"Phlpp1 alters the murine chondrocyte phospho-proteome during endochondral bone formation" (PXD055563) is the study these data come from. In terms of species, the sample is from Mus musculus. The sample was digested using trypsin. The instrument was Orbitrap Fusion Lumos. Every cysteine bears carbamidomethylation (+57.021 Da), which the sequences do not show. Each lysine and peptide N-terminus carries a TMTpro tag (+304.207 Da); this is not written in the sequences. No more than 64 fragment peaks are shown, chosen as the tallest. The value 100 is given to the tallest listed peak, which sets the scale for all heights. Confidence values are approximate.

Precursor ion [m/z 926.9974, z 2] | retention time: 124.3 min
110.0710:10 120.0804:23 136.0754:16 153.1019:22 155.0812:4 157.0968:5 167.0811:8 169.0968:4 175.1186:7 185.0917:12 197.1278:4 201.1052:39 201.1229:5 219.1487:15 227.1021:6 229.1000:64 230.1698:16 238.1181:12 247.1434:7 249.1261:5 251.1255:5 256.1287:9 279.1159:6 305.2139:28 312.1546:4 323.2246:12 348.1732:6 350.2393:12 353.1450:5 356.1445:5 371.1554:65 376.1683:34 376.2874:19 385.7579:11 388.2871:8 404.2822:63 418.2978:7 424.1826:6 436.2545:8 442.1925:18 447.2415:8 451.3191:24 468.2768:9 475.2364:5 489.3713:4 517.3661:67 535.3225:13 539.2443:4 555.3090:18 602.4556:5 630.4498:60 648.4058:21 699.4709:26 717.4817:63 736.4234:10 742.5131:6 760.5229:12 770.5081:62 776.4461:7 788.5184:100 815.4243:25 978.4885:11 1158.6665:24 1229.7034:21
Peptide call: VIISAPSADAPMFVM
Confidence: 99%
Not ruled out: n/a
Elemental formula: C78[13C]7H138N16[15N]2O23S2 | Calculated mass: 1851.9799 Da | Share of listed intensity explained: 73% | Cleavages seen: 8 of 14 | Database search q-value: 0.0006 | Neutral mass: 1851.980 Da | Specificity: one end was not made by the enzyme | Order not shown by the fragments: P6-D9, P11-F13, V14-M15
Peak annotations: 788.5184 b5, 517.3661 b2, 371.1554 internal PSAD, 229.1000 internal PM, 717.4817 b4, 404.2822 b1, 770.5081 b5-18, 630.4498 b3, 201.1052 internal PM-28, 376.1683 internal PMF, 305.2139 intact tag, 699.4709 b4-18, 1158.6665 b9, 120.0804 immonium F, 1229.7034 b10, 376.2874 a1, 442.1925 internal PSADA, 219.1487 internal FV-28, 760.5229 a5, 185.0917 internal PS, 238.1181 internal SAP-18, 256.1287 internal SAP, 167.0811 internal PS-18, 247.1434 internal FV, 279.1159 internal MF, 475.2364 internal PMFV, 157.0968 internal PS-28, 249.1261 y2, 201.1229 internal IS, 602.4556 a3, 539.2443 internal PSADAP, 489.3713 a2, 169.0968 internal AP